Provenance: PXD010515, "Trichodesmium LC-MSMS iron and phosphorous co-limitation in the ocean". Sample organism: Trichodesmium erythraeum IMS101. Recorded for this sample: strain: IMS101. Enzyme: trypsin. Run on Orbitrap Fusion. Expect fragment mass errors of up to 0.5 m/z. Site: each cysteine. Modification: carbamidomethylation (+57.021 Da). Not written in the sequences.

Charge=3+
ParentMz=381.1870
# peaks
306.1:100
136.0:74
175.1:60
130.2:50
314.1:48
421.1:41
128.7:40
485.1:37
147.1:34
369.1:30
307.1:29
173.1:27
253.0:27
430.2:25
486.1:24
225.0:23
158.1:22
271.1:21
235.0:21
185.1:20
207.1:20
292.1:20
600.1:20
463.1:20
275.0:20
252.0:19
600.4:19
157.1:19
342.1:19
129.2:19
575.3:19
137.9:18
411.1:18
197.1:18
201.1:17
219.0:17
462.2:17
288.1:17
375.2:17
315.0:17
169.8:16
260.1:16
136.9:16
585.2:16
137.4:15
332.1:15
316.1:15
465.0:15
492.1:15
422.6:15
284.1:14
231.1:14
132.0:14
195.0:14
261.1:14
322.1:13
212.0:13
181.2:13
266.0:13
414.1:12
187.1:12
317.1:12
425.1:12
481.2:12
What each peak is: 175.1 = y1, 306.1 = y2, 421.1 = y3, 492.1 = y4, 292.1 = b2, 147.1 = b2^2, 136.0 = Y immonium
Proposed peptide: KYPNFADMR (prob. 99%)
Mods: none | Formula: C51H76N14O14S | Calculated monoisotopic mass: 1140.5386 Da | Mass error: +0.5 ppm | Explained intensity: 24% | Protein: TPR repeat (Tery_1009, Q117D8) | Location: 208-216 | Protein's organism: Trichodesmium erythraeum | Order not shown by the fragments: K1-Y2, P3-F5